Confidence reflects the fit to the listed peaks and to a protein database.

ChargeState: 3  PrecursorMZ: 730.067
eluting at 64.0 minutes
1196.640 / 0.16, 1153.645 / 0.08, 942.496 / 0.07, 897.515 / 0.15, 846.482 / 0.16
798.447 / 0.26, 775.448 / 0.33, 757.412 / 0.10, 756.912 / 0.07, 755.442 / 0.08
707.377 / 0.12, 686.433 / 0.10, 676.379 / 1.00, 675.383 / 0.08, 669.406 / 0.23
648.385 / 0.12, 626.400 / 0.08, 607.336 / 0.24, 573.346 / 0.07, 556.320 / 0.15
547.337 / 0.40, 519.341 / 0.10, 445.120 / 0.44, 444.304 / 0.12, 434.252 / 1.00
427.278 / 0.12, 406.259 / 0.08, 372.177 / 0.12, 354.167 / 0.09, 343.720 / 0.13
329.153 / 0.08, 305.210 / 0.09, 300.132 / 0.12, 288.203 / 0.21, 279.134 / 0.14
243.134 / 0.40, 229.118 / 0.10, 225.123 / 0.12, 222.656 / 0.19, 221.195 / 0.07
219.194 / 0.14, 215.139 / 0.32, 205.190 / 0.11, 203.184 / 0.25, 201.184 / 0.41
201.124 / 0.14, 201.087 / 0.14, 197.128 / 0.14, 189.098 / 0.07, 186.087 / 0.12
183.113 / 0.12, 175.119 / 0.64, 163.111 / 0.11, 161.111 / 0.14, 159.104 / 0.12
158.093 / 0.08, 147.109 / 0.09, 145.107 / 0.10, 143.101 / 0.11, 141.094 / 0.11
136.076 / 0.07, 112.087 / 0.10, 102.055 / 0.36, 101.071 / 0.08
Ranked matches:
1. [+304.2054]-ELEVAEGGGQVELERLR (prob. 0.99)
Chemical formula: C86[13C]7H158N27[15N]O32
Bonds covered: 11 of 16
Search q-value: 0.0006
Measured neutral mass: 2187.179 Da
Interpreted peaks: 434.252 = b1; 676.379 = b3; 175.119 = y1; 547.337 = b2; 243.134 = int(LE); 102.055 = imm(E); 775.448 = b4; 215.139 = int(LE-CO); 798.447 = y6-NH3; 607.336 = y11^2; 669.406 = y5-NH3; 288.203 = y2; 222.656 = y3^2; 1196.640 = y11-NH3; 846.482 = b5; 556.320 = y4-NH3; 897.515 = y7-NH3; 201.087 = int(AE); 201.124 = int(EV-CO); 343.720 = y5^2; 427.278 = y3-NH3; 300.132 = int(GGGQ); 707.377 = y13^2; 648.385 = a3; 444.304 = y3; 186.087 = int(GQ); 225.123 = int(LE-H2O); 372.177 = int(ELE); 757.412 = y14^2 isotope; 519.341 = a2; 112.087 = imm(R-NH3); 229.118 = int(EV); 686.433 = y5; 305.210 = tag ion; 354.167 = int(ELE-H2O); 406.259 = a1; 158.093 = y1-NH3; 101.071 = imm(Q); 756.912 = y14^2; 573.346 = y4; 942.496 = b15-NH3^2

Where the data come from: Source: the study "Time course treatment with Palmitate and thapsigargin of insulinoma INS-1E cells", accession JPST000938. Sampled organism(s): Rattus rattus. Recorded for this sample: material: INS-1E insulinoma cells; strain: INS-1E. Proteolytic enzyme: trypsin. MS/MS on LTQ Orbitrap Velos, fragmentation by HCD.